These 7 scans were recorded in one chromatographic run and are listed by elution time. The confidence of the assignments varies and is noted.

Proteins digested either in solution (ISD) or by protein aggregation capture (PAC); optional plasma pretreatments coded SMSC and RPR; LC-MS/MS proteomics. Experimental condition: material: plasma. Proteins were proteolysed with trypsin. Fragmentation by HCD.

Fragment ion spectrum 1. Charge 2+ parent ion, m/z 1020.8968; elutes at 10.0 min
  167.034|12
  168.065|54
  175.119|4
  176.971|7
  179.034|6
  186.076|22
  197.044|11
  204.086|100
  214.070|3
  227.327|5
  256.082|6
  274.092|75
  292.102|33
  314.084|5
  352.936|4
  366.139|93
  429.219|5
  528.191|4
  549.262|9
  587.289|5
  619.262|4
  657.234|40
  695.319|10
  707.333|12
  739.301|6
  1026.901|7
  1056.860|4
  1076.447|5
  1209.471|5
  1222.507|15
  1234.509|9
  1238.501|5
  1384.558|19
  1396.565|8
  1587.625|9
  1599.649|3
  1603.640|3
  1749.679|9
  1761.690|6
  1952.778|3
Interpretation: none found

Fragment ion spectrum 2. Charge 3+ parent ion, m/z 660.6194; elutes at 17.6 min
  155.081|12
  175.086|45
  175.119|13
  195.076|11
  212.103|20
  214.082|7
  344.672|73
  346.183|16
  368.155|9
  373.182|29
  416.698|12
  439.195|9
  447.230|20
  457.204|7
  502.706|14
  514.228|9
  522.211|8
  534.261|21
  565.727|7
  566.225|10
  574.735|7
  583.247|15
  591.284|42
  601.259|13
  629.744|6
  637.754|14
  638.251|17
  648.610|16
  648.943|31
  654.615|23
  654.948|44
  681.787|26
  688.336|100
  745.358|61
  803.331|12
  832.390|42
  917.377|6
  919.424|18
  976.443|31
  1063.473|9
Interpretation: unknown

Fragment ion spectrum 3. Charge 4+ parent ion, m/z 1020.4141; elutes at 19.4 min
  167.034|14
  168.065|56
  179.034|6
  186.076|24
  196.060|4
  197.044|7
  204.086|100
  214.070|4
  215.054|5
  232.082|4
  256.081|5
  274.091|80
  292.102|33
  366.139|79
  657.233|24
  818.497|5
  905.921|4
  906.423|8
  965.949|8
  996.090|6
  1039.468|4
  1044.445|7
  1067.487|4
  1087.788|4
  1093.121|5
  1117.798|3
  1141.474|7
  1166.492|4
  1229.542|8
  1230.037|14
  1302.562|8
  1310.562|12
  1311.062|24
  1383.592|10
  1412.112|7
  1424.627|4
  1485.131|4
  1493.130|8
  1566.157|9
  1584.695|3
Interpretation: unassigned

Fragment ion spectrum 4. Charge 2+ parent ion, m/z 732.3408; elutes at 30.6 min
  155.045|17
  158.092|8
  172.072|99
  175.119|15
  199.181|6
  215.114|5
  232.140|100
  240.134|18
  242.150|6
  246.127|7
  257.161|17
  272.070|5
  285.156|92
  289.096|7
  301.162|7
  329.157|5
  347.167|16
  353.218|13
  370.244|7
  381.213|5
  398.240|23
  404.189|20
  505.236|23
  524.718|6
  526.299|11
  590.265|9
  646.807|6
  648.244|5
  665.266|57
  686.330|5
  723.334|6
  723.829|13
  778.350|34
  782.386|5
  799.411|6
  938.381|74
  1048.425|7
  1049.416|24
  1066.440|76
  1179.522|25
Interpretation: C[Carbamidomethyl]QC[Carbamidomethyl]LGGLAVGTDGR (confidence 85%)
Calculated monoisotopic mass: 1462.6657 Da
Precursor error: +0.9 ppm
Intensity explained: 24%
Annotated peaks: {"y1-NH3": 158.092, "y1": 175.119, "y2-NH3": 215.114, "y2": 232.140, "int(GLA)": 242.150, "b2-NH3": 272.070, "b2": 289.096, "y3-H2O": 329.157, "y3": 347.167, "y5": 505.236, "precursor-H2O^2": 723.334, "precursor-NH3^2": 723.829}

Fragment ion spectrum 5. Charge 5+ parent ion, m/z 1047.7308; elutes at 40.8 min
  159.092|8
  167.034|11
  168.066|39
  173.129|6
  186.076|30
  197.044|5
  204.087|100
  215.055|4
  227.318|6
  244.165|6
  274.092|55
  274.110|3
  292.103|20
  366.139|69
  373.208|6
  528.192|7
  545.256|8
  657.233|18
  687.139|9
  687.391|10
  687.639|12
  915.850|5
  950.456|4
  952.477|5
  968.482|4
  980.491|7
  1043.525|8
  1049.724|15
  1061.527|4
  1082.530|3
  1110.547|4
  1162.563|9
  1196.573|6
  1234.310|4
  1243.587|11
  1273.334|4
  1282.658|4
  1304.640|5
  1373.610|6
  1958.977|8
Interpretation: unknown

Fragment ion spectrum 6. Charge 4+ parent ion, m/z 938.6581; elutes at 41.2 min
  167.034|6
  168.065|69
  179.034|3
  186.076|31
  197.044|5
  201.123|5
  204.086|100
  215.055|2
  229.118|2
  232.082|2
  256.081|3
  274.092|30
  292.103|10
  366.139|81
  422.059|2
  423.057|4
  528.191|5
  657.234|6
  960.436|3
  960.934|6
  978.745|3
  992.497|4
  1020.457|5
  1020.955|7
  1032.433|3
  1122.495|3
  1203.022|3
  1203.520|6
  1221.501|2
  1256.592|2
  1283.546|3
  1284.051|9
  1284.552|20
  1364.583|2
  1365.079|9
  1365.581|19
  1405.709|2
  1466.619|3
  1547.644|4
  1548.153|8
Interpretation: unidentified

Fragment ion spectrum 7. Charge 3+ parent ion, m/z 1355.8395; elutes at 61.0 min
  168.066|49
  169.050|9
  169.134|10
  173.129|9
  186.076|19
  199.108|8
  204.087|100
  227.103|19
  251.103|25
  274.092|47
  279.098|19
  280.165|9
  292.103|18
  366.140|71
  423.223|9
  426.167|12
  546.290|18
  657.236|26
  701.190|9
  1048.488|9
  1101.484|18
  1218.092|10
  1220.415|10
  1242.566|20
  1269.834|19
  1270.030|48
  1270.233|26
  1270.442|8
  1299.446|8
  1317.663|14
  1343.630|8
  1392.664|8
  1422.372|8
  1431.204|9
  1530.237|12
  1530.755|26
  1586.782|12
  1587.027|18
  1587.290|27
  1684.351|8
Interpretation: no confident match